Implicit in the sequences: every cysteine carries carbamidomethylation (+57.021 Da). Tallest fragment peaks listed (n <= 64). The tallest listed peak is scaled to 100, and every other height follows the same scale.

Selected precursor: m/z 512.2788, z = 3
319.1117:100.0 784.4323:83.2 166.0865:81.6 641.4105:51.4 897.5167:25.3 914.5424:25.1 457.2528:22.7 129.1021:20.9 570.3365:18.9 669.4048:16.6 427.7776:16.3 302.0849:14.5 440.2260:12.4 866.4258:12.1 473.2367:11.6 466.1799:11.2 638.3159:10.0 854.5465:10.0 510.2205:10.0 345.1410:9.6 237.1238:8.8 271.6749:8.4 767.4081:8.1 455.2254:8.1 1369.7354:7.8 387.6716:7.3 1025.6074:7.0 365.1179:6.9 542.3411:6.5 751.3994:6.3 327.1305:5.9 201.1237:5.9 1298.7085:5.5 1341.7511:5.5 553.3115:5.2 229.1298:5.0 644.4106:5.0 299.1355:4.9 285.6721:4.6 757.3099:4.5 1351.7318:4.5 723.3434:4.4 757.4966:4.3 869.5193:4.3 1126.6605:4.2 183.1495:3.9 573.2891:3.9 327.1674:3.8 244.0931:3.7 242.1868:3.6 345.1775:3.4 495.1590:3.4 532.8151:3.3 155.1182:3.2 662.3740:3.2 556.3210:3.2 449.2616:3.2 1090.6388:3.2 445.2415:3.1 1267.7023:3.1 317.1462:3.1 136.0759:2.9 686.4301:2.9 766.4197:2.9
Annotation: 166.0865 (y1 +F), 237.1238 (y2 +A), 510.2205 (y5 +TN[Deamidated]G), 638.3159 (y6 +K), 751.3994 (y7 +I), 866.4258 (y8 +D), 457.2528 (b4), 229.1298 (b4++), 570.3365 (b5 +L), 285.6721 (b5++), 669.4048 (b6 +V), 784.4323 (b7 +D), 897.5167 (b8 +I), 449.2616 (b8++), 1025.6074 (b9 +K), 1126.6605 (b10 +T), 1298.7085 (b12 +N[Deamidated]G), 1369.7354 (b13 +A), 440.2260 (b4-NH3), 553.3115 (b5-NH3), 766.4197 (b7-H2O), 767.4081 (b7-NH3), 1351.7318 (b13-H2O), 542.3411 (a5), 641.4105 (a6), 869.5193 (a8), 1341.7511 (a13), 242.1868 (int IK), 244.0931 (int N[Deamidated]GA), 327.1674 (int KTN[Deamidated]-H2O), 345.1410 (int TN[Deamidated]GA), 345.1775 (int KTN[Deamidated])
Match: KRGDLVDIKTN[Deamidated]GAF - highly likely
Chemical formula: C67H111N19O22 | Calculated monoisotopic mass: 1533.8151 Da | Intensity explained: 59% | Protein's organism: Caenorhabditis elegans | Neutral mass: 1533.815 Da | Order not shown by the fragments: K1-D4, N11-G12

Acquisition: Taxon: Caenorhabditis elegans. Sample conditions: strain: syp-4::ha(ie29); gfp::cosa-1(meIs8); genotype: HA-tagged SYP-4, GFP-tagged COSA-1; material: meiotic nuclei from germline; time: young adult (48 hours after L1); medium: peptone-enriched nematode growth medium with E. coli OP50; treatment: bait: anti-HA antibody (SYP-4::HA); extract: anti-HA immunoprecipitation, in-gel digestion. Peptides were generated by digestion with chymotrypsin.